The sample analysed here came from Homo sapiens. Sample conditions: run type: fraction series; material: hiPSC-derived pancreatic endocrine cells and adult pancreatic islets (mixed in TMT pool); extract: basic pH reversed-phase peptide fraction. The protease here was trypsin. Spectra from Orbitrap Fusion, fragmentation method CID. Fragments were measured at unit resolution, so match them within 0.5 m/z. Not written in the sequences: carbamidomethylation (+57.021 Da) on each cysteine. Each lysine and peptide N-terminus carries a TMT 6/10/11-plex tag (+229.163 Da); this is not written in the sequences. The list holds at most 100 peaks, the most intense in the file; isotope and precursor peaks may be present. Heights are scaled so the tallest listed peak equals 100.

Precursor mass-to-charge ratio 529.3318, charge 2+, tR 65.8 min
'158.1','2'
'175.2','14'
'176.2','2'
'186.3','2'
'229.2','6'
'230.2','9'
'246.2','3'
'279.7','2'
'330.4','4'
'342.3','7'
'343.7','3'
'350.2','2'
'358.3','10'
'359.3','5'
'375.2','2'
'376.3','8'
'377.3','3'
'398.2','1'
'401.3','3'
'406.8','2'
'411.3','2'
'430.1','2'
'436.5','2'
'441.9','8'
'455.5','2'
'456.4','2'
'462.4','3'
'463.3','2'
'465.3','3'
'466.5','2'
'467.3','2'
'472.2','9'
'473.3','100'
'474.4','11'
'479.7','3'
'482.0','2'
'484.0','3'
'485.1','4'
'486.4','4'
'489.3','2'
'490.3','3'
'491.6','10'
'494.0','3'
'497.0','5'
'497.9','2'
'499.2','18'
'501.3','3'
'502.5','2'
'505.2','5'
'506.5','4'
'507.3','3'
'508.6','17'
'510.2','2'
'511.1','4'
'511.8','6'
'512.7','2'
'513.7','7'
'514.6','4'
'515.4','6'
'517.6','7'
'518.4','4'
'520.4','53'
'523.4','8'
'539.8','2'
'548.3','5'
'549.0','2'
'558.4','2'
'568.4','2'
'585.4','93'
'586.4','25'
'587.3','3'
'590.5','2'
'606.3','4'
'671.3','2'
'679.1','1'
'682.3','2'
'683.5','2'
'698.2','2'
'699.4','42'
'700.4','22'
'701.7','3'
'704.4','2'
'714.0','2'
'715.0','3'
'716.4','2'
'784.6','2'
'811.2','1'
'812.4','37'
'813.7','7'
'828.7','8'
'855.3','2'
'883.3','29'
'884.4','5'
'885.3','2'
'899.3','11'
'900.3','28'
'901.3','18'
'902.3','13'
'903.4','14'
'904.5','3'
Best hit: QDILLAR
Estimated probability: 99%
Other contenders: nothing close
Chemical formula: C44[13C]4H85N12[15N]O13
Theoretical neutral mass: 1056.6494 Da
Neutral mass: 1056.649 Da
Peaks accounted for:
y1: 175.2
y2: 246.2
y3: 359.3
y4: 472.2
y5: 585.4
y6: 700.4
b1: 358.3
b2: 473.3
b4: 699.4
b5: 812.4
y1-NH3: 158.1
a3: 558.4
p-H2O^2: 520.4
b2 isotope: 474.4